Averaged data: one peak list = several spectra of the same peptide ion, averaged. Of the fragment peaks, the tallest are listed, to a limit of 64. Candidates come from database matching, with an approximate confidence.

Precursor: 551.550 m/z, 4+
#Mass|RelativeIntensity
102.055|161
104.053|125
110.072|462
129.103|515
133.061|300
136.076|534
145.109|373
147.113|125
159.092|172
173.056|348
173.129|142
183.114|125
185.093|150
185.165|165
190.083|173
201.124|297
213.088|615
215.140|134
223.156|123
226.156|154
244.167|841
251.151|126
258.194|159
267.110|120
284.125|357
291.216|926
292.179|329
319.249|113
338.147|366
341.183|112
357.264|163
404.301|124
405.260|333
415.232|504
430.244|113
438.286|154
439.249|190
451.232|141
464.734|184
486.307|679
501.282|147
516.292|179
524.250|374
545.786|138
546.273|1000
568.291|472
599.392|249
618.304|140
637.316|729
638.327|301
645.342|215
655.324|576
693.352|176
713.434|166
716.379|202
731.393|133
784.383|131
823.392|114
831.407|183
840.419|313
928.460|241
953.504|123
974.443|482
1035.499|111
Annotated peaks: y1 = 291.216, y9-17^2+ = 637.316, b3 = 486.307, H immonium = 110.072, whole tag = 145.109, internal-AEH = 338.147, y2 = 405.260, y5 = 840.419, b4 = 599.392, y3-17 = 516.292, y4 = 693.352, b5 = 713.434, b2 = 357.264, E immonium = 102.055, b1 = 258.194, internal-LAEH = 451.232, y7^2+ = 545.786, y6 = 953.504, y5-17 = 823.392
Rank 1: [+144.1021]-LVELNSLAEHIFC[+57.0215]QNK[+144.1021] 99%
PTMs: an iTRAQ 4-plex tag on the N-terminus, carbamidomethylation on C13 and an iTRAQ 4-plex tag on K16 | Elemental formula: C92[13C]6H159N25[15N]2O28S | Residues the ladder does not order: S6-E9, C13-Q14

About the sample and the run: The specimen is from Plasmodium falciparum. The method of fragmentation was HCD.